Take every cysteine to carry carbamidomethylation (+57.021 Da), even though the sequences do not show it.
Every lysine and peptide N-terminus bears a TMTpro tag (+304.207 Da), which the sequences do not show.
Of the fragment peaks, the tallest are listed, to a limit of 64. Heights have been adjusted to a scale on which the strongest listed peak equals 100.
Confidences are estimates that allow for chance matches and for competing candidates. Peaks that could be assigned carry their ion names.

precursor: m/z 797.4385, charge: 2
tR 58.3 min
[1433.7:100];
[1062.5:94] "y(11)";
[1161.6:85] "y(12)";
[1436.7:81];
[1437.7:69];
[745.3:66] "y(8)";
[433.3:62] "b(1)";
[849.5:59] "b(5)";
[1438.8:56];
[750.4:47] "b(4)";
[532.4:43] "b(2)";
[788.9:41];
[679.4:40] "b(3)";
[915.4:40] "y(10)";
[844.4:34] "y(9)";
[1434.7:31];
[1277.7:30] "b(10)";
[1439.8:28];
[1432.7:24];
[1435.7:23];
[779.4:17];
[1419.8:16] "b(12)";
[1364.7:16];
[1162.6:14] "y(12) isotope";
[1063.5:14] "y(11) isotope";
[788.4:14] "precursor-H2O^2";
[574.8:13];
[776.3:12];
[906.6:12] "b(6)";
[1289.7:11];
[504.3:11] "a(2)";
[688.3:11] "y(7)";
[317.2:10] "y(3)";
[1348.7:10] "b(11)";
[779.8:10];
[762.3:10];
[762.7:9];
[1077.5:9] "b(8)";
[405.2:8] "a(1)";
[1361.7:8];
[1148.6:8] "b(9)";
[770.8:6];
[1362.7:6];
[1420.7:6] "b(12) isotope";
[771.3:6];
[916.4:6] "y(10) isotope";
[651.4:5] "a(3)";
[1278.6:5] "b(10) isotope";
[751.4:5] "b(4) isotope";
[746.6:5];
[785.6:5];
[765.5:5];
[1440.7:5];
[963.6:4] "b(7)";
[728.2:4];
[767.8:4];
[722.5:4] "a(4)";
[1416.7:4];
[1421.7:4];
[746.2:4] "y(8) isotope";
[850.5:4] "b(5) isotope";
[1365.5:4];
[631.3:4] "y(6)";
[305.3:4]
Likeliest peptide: QVFAVGGNAEAAR
Conf.: 99%
Monoisotopic mass: 1592.8595 Da
Precursor mass error: +1.8 ppm
Cleavages seen: 12 of 12
Measured neutral mass: 1592.862 Da

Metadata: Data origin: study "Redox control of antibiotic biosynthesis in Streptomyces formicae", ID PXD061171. Source organism: Streptomyces formicae. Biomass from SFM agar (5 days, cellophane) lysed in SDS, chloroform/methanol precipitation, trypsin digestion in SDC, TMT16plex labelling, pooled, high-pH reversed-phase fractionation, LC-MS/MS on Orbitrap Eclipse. The sample: material: whole-cell biomass; medium: SFM agar; time: 5 days growth. The digestion used trypsin. Mass spectrometer Orbitrap Eclipse, fragmentation CID. The fragment scans are low resolution (about ±0.5 m/z).